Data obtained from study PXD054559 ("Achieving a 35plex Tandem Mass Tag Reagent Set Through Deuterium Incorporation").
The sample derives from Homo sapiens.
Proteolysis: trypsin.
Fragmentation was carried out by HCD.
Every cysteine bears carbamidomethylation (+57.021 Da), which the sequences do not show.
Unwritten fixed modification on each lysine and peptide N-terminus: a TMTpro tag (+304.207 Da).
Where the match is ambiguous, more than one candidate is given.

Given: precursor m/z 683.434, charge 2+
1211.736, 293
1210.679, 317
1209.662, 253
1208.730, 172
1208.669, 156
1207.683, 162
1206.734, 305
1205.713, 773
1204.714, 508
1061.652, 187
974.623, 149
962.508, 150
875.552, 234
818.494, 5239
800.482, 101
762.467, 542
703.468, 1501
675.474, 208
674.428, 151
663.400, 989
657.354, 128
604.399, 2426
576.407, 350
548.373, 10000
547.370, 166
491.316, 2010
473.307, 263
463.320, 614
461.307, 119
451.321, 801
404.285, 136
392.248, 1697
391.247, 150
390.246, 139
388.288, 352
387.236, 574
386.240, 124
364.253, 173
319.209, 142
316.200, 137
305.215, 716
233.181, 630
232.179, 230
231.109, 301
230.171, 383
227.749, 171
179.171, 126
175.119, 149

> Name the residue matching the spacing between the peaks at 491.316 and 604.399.
The gap equals 113.083 and corresponds to leucine or isoleucine (L/I), which has a residue mass of 113.084.

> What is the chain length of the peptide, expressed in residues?
Peptide length = 7 residues.

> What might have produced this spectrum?
1. SVIVDPK | firm

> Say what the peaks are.
305.215 → cleaved tag
364.253 → a1
392.248 → b1
451.321 → y1
463.320 → a2
473.307 → b2-H2O
491.316 → b2
548.373 → y2
576.407 → a3
604.399 → b3
663.400 → y3
674.428 → prec-H2O(2+)
675.474 → a4
703.468 → b4
762.467 → y4
800.482 → b5-H2O
818.494 → b5
875.552 → y5
974.623 → y6

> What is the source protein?
NudC domain-containing protein 1 (NUDCD1, Q96RS6), residues 444 to 450.

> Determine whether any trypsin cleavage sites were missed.
Count: 0.

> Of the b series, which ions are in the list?
b1, b2, b3, b4 and b5.

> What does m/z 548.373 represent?
The ion observed at m/z 548.373 is y2. It represents the last 2 residues (PK), charge 1+.